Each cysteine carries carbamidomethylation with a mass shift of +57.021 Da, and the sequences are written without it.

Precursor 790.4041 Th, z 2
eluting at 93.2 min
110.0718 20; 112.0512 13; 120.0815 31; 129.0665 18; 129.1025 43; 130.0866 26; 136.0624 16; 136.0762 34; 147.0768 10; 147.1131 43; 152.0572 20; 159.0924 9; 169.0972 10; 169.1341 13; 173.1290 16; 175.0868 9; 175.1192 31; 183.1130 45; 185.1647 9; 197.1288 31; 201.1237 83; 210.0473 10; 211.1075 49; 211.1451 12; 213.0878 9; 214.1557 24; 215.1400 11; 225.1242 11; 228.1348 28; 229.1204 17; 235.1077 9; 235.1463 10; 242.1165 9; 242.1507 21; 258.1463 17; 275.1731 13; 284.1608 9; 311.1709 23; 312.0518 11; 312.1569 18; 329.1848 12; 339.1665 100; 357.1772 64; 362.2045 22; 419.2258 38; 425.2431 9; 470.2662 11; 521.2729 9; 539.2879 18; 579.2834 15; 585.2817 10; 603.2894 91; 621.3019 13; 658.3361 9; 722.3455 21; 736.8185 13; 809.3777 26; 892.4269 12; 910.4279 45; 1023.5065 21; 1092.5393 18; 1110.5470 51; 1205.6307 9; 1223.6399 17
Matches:
  EVQLSLTSTW[Oxidation]GSQK (good)
Modifications: oxidation on W10
Intensity explained: 67%
Cleavages seen: 12 of 13
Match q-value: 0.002
Precursor neutral mass: 1578.794 Da
Stretches of unproven order: E1-V2
Peak identities:
110.0718 20 (?); 112.0512 13 (?); 120.0815 31 (?); 129.0665 18 (?); 129.1025 43 (y1-H2O); 130.0866 26 (y1-NH3); 136.0624 16 (?); 136.0762 34 (?); 147.0768 10 (?); 147.1131 43 (y1); 152.0572 20 (?); 159.0924 9 (Imm-W); 169.0972 10 (?); 169.1341 13 (?); 173.1290 16 (?); 175.0868 9 (?); 175.1192 31 (?); 183.1130 45 (?); 185.1647 9 (?); 197.1288 31 (internal LT-H2O); 201.1237 83 (a2); 210.0473 10 (?); 211.1075 49 (b2-H2O); 211.1451 12 (?); 213.0878 9 (?); 214.1557 24 (internal QL-CO); 215.1400 11 (internal LT); 225.1242 11 (?); 228.1348 28 (internal VQ); 229.1204 17 (b2); 235.1077 9 (?); 235.1463 10 (?); 242.1165 9 (?); 242.1507 21 (internal QL); 258.1463 17 (y2-NH3); 275.1731 13 (y2); 284.1608 9 (?); 311.1709 23 (?); 312.0518 11 (?); 312.1569 18 (?); 329.1848 12 (a3); 339.1665 100 (b3-H2O); 357.1772 64 (b3); 362.2045 22 (y3); 419.2258 38 (y4); 425.2431 9 (?); 470.2662 11 (b4); 521.2729 9 (?); 539.2879 18 (b5-H2O); 579.2834 15 (?); 585.2817 10 (?); 603.2894 91 (y5-H2O); 621.3019 13 (y5); 658.3361 9 (?); 722.3455 21 (y6); 736.8185 13 (?); 809.3777 26 (y7); 892.4269 12 (y8-H2O); 910.4279 45 (y8); 1023.5065 21 (y9); 1092.5393 18 (y10-H2O); 1110.5470 51 (y10); 1205.6307 9 (y11-H2O); 1223.6399 17 (y11)

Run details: Species listed for the study: Caenorhabditis elegans and Homo sapiens. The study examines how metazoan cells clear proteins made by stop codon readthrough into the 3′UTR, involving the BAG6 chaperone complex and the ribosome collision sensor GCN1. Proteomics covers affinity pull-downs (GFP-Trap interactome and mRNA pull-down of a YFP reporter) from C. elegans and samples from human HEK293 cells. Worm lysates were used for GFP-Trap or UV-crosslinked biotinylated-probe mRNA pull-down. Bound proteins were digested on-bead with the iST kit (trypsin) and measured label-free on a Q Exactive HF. Proteolysis: trypsin. Instrument: Q Exactive HF; fragmentation: HCD.